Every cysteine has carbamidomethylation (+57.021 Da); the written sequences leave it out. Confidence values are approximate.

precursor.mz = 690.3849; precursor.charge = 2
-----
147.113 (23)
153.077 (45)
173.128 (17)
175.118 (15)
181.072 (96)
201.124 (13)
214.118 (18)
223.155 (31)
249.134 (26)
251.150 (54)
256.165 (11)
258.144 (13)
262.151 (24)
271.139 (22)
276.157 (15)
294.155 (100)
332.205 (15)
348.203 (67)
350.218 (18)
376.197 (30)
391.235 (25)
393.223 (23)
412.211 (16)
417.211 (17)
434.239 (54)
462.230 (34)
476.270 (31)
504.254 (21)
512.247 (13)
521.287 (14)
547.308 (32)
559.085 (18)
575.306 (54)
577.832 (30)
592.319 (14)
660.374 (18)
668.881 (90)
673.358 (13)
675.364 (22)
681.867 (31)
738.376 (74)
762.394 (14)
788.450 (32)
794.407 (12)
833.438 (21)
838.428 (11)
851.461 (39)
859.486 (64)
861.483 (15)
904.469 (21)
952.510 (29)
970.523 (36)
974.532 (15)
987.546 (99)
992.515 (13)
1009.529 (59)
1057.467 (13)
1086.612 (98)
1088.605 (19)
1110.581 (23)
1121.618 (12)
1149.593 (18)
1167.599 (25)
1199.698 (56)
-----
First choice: (carb)-HLVQALQASLEK (confidence 99%)
Formula: C60H102N18O19
Theoretical neutral mass: 1378.7569 Da
Bonds covered: 10 of 11
Source protein: Golgin subfamily A member 3 (GOLGA3, Q08378)
Position in protein: 1172-1183
Species: Homo sapiens
Measured neutral mass: 1378.755 Da
Order not fixed by the main ion series: S9-L10
Annotation:
- y_1, 147.11
- y_2, 276.16
- y_4, 476.27
- y_5, 547.31
- y_6, 675.36
- y_7, 788.45
- y_8, 859.49
- y_9, 987.55
- y_10, 1086.61
- y_11, 1199.70
- b_1, 181.07
- b_2, 294.16
- b_3, 393.22
- b_4, 521.29
- b_5, 592.32
- y_2-H2O, 258.14
- y_9-NH3, 970.52
- b_4-NH3, 504.25
- a_1, 153.08
- parent-NH3^2, 681.87
- internal SL-CO, 173.13
- internal SL, 201.12

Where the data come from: Taxon: Homo sapiens. Enzyme used for proteolysis: trypsin. Spectra were acquired by HCD fragmentation.